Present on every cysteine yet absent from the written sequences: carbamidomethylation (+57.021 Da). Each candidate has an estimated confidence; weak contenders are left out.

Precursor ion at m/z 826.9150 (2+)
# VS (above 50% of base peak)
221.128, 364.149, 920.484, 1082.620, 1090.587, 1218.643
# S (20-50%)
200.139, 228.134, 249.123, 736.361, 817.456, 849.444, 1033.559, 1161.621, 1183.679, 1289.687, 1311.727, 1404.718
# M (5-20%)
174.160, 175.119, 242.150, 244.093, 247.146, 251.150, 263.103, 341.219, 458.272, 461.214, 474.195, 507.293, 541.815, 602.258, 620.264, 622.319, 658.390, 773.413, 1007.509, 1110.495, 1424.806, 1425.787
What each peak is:
- y4, 507.293
- y5 +D, 622.319
- y6 +N, 736.361
- y7 +L, 849.444
- y8 +A, 920.484
- y9 +I, 1033.559
- y10 +G, 1090.587
- y11 +A, 1161.621
- y12 +G, 1218.643
- y13 +A, 1289.687
- y14 +D, 1404.718
- b2 +TF, 249.123
- b3 +D, 364.149
- b7, 620.264
- b5-H2O, 474.195
- b7-H2O, 602.258
- a2, 221.128
- internal LN-CO, 200.139
- internal LN, 228.134
- internal AGI, 242.150
- internal DAG, 244.093
- internal FD, 263.103
Peptide: TFDAGAGIALNDNFVK, probability 99%
Modified residues: none
Molecular formula: C74H113N19O24
Mass error: -3.1 ppm
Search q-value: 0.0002
Cleavage: one end was not made by the enzyme

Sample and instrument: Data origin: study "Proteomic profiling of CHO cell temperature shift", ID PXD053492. This sample is of Cricetulus griseus origin. Conditions of this sample: strain: CHO-K1 (monoclonal antibody producing); material: cells; medium: SFM-II; treatment: 37 °C (no shift). Cleavage enzyme: trypsin. Acquisition: HCD on Orbitrap Eclipse.